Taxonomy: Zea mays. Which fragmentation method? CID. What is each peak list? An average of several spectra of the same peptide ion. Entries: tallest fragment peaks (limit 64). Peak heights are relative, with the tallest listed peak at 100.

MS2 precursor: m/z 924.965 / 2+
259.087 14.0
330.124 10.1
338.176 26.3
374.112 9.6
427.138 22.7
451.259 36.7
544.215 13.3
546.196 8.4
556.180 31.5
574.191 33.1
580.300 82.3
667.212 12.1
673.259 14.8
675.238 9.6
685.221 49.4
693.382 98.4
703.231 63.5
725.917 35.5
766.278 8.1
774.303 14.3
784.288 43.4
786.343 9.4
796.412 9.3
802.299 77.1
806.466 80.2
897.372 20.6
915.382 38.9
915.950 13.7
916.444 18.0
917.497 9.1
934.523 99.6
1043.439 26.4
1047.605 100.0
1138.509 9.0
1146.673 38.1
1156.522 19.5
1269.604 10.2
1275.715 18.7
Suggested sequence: EEADEEVLQILELYR
Probability: 0.99
Close rivals: nothing close
PTMs: none
Elemental formula: C81H129N19O30
Cleavages seen: 11 of 14
Stretches of unproven order: D4-E5, Y14-R15
Peak assignments: 259.087: b_2, 330.124: b_3, 338.176: y_2, 374.112: DEE internal, 427.138: b_4-18, 451.259: y_3, 546.196: a_5, 556.180: b_5-18, 574.191: b_5, 580.300: y_4, 675.238: a_6, 685.221: b_6-18, 693.382: y_5, 703.231: b_6, 774.303: a_7, 784.288: b_7-18, 802.299: b_7, 806.466: y_6, 897.372: b_8-18, 915.382: b_8, 915.950: parent-18^2, 916.444: parent-17^2, 917.497: y_7-17, 934.523: y_7, 1043.439: b_9, 1047.605: y_8, 1138.509: b_10-18, 1146.673: y_9, 1156.522: b_10, 1269.604: b_11, 1275.715: y_10